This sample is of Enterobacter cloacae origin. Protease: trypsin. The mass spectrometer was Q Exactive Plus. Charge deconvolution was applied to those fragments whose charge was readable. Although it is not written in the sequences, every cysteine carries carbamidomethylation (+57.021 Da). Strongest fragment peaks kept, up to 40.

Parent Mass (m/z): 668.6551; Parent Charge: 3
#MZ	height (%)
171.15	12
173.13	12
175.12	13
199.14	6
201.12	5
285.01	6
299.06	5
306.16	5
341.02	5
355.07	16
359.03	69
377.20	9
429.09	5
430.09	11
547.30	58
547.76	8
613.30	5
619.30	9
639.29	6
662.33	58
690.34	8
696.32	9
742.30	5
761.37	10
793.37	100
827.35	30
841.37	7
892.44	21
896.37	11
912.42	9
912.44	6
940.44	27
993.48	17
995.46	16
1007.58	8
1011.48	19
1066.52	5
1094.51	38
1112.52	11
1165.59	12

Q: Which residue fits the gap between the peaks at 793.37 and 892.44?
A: Difference 99.07, in line with valine (V) (residue mass 99.07).

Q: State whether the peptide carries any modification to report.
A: Yes, the peptide is modified: deamidation on N14.

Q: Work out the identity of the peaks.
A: 175.12 y1; 306.16 y2; 377.20 y3; 547.30 y5; 662.33 y6; 793.37 y7; 892.44 y8; 993.48 y9; 199.14 b2; 639.29 b6; 696.32 b7; 827.35 b8; 940.44 b9; 1011.48 b10; 1112.52 b11; 1094.51 b11-H2O; 547.76 b11-H2O(2+); 171.15 a2; 912.44 a9; 173.13 int. TV-CO; 201.12 int. TV

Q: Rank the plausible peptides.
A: VVGDHMGMLATVMN[+0.9840]GLAMR
Assignment confidence: 0.99

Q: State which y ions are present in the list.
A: y1, y2, y3, y5, y6, y7, y8 and y9.